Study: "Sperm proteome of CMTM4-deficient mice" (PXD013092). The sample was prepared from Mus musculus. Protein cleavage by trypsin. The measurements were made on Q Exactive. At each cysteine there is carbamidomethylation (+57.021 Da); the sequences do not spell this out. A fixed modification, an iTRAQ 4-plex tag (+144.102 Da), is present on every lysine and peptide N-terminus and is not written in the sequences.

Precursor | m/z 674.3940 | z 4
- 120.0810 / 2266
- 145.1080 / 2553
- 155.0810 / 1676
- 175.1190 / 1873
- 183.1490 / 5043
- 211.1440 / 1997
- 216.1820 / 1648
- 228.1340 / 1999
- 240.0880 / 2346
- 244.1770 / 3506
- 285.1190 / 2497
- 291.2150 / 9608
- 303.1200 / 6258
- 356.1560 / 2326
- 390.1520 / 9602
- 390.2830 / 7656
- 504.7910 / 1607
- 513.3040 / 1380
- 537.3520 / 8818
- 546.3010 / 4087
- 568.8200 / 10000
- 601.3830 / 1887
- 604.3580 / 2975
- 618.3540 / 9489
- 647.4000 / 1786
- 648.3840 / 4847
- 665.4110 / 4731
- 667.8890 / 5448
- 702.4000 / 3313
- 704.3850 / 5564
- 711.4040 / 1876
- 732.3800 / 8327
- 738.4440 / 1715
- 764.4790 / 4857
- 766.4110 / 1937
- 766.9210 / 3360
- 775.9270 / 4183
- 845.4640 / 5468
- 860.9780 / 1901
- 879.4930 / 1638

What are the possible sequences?
VPFIHVGNQVVSELGPIVQFVK
Conf.: 99%

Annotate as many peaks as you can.
291.2150 → y1
390.2830 → y2
537.3520 → y3
665.4110 → y4
764.4790 → y5
244.1770 → b1
601.3830 → b4
738.4440 → b5
504.7910 → b8++
568.8200 → b9++
618.3540 → b10++
667.8890 → b11++
711.4040 → b12++
775.9270 → b13++
860.9780 → b15++
647.4000 → y4-H2O
648.3840 → y4-NH3
702.4000 → b12-H2O++
766.9210 → b13-H2O++
216.1820 → a1
155.0810 → internal GP
183.1490 → internal PI-CO
211.1440 → internal PI
228.1340 → internal QV
120.0810 → immonium F
145.1080 → cleaved tag